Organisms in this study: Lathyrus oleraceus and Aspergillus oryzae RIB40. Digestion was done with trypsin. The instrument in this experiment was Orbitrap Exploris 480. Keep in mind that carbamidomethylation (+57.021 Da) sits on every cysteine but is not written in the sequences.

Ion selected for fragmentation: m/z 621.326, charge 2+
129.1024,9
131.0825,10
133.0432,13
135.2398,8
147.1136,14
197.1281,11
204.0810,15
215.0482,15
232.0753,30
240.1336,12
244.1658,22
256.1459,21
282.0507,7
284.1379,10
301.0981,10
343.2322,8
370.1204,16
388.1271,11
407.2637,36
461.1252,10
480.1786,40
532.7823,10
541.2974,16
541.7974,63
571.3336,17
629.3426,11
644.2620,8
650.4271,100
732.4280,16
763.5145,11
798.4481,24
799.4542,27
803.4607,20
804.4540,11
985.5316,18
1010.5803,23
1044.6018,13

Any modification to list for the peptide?
No, none.

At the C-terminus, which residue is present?
Lysine [K].

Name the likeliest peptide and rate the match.
ACCSIPPIVPK (90%)

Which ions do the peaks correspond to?
- y1-H2O, 129.1024
- imm C(cam), 133.0432
- y1, 147.1136
- a2, 204.0810
- b2, 232.0753
- y2, 244.1658
- y3, 343.2322
- b4-H2O, 461.1252
- y6, 650.4271
- y7, 763.5145
- y9, 1010.5803

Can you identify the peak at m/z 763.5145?
At m/z 763.5145 the ion is y7, which denotes the last 7 residues (IPPIVPK), charge 1+.

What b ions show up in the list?
b2.